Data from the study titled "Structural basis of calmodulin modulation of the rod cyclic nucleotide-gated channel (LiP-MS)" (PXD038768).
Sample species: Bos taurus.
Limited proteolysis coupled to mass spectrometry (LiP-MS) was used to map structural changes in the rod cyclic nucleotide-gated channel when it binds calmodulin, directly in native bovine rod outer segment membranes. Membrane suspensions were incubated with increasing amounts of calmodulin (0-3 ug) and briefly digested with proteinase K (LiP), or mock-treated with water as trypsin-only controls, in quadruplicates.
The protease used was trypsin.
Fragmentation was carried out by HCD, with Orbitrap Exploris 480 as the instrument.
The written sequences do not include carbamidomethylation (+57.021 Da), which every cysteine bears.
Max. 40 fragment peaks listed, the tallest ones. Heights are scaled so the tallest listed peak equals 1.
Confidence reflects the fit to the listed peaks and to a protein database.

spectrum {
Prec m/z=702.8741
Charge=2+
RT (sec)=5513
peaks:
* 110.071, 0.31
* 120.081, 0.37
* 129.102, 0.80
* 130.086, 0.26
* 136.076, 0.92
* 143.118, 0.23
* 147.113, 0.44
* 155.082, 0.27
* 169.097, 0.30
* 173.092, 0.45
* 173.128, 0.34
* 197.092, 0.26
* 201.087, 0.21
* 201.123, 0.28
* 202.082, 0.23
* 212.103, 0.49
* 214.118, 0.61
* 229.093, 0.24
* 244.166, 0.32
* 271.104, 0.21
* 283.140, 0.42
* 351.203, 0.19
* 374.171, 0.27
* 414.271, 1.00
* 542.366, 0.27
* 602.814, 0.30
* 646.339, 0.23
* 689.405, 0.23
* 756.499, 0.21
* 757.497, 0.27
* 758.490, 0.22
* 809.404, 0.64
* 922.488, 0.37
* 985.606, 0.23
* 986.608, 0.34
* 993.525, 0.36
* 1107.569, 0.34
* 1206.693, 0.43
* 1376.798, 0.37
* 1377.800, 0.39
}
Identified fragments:
- 129.102: y1-H2O
- 130.086: y1-NH3
- 136.076: Imm-Y
- 147.113: y1
- 173.128: a2
- 201.123: b2
- 283.140: int. PNA
- 602.814: y10++
- 646.339: y5
- 809.404: y6
- 922.488: y7
- 993.525: y8
- 1107.569: y9
Assignment: LSPNALYEELQK
How sure: near certain, 99%
Chemical formula: C63H101N15O21 | Calculated monoisotopic mass: 1403.7296 Da | Precursor mass error: +2.8 ppm | Matched intensity: 39% | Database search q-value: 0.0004 | From protein: Long-chain fatty acid transport protein 1 (SLC27A1, Q3ZKN0) | Position in protein: 563-574 | Protein's organism: Bos taurus | Stretches of unproven order: L1-S2, E8-Q11